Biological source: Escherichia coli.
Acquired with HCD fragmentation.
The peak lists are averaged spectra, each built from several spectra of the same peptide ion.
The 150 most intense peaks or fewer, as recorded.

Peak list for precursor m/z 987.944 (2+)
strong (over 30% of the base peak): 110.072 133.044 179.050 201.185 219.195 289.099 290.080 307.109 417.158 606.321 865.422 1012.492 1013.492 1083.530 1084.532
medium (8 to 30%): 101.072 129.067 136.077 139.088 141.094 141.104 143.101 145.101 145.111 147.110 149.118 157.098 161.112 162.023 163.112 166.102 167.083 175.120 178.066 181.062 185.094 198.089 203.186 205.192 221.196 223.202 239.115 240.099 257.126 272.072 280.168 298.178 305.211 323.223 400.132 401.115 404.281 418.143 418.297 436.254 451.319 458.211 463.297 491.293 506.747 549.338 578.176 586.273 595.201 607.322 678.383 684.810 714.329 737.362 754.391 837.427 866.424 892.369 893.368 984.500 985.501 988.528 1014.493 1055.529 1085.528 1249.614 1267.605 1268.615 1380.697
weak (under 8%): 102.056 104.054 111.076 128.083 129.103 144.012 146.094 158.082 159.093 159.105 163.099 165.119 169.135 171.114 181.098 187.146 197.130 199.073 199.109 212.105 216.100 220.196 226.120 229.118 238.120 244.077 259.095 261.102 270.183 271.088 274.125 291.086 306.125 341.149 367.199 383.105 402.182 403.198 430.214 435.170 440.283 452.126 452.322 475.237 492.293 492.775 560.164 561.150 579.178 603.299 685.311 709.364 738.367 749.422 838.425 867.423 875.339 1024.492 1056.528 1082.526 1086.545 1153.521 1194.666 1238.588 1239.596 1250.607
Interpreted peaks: 101.072 -> immonium Q | 104.054 -> immonium M | 133.044 -> immonium C(cam) | 159.093 -> immonium W | 179.050 -> y1 | 280.168 -> int(PSI-H2O) | 289.099 -> y2-H2O | 290.080 -> y2-NH3 | 291.086 -> y2-NH3 M+1 | 298.178 -> int(PSI) | 305.211 -> whole tag | 307.109 -> y2 | 402.182 -> int(IC(+57.02)Q) | 403.198 -> int(FAPS) | 417.158 -> y3-H2O | 418.143 -> y3-NH3 | 435.170 -> y3 | 458.211 -> int(PSIC(+57.02)) | 463.297 -> a1 | 491.293 -> b1 | 492.293 -> b1 M+1 | 578.176 -> y4-NH3 | 579.178 -> y4-NH3 M+1 | 586.273 -> int(PSIC(+57.02)Q) | 595.201 -> y4 | 606.321 -> b2 | 607.322 -> b2 M+1 | 709.364 -> a3 | 714.329 -> int(PSIC(+57.02)QQ) | 737.362 -> b3 | 738.367 -> b3 M+1 | 837.427 -> a4 | 838.425 -> a4 M+1 | 865.422 -> b4 | 866.424 -> b4 M+1 | 867.423 -> b4 M+2 | 875.339 -> y7-NH3 | 892.369 -> y7 | 893.368 -> y7 M+1 | 984.500 -> a5 | 985.501 -> a5 M+1 | 1012.492 -> b5 | 1013.492 -> b5 M+1 | 1014.493 -> b5 M+2 | 1055.529 -> a6 | 1056.528 -> a6 M+1 | 1083.530 -> b6 | 1084.532 -> b6 M+1 | 1085.528 -> b6 M+2 | 1086.545 -> b6 M+3 | 1249.614 -> b8-H2O | 1250.607 -> b8-H2O M+1 | 1267.605 -> b8 | 1268.615 -> b8 M+1 | 1380.697 -> b9
Sequences that fit:
#1 (+304.21)-WDMQFAPSIC(+57.02)QQC(+57.02) - firm
Modified residues: an iTRAQ 8-plex tag on the N-terminus, carbamidomethylation on C10 and carbamidomethylation on C13
Share of listed intensity explained: 55%
Taxon: Escherichia coli
Stretches of unproven order: P7-S8